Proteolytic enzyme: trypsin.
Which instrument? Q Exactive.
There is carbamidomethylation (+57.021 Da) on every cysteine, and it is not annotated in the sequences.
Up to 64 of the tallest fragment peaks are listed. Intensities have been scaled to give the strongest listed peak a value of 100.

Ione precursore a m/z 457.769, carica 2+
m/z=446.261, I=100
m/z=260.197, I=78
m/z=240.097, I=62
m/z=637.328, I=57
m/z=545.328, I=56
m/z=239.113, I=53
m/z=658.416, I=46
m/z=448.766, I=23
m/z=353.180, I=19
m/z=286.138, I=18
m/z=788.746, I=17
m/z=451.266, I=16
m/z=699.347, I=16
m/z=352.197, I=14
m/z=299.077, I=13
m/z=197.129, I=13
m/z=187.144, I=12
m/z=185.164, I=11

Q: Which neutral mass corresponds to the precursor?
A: A neutral mass of 913.523 Da follows from (m/z − 1.00728) × 2.

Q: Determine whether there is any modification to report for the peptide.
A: No, none to report.

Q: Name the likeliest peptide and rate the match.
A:
1) QQIVGELK (confidence 99%)

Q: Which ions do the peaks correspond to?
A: 260.197: y2, 446.261: y4, 545.328: y5, 658.416: y6, 239.113: b2-H2O, 240.097: b2-NH3, 352.197: b3-H2O, 353.180: b3-NH3, 451.266: b4-H2O, 637.328: b6-H2O, 448.766: parent-H2O²⁺, 286.138: internal VGE

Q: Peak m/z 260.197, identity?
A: Assignment for m/z 260.197: y2, i.e. the last 2 residues (LK), charge 1+.

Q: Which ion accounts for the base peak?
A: Identity of m/z 446.261: y4 - the last 4 residues (GELK), charge 1+.

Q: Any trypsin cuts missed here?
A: No site was missed.

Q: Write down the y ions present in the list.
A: y2, y4, y5 and y6.